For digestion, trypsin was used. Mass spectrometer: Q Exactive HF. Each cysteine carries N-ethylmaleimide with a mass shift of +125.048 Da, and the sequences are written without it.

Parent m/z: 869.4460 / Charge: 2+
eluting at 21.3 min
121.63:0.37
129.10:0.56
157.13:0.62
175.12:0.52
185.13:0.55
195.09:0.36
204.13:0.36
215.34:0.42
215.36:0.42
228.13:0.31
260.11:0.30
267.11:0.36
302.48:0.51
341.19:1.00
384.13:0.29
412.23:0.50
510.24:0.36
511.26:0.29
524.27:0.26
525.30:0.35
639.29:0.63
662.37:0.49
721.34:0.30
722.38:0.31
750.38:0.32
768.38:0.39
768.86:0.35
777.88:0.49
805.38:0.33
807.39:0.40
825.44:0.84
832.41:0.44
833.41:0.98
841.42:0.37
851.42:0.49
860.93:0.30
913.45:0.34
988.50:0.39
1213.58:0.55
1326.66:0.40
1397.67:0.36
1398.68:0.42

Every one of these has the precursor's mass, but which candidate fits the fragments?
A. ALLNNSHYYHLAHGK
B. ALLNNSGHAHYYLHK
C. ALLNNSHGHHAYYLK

Candidate A. Ion types: b and y; matched: 12 for A, 2 for B and 4 for C.

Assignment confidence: near certain
Ions assigned: 204.13: y2; 341.19: y3; 412.23: y4; 662.37: y6; 825.44: y7; 988.50: y8; 185.13: b2; 750.38: b7; 913.45: b8; 1213.58: b10; 1326.66: b11; 1397.67: b12; 129.10: y1-H2O; 768.38: y13-H2O 2+; 768.86: y13-NH3 2+; 157.13: a2; 860.93: prec-NH3 2+; 195.09: internal HG; 1398.68: b12 13C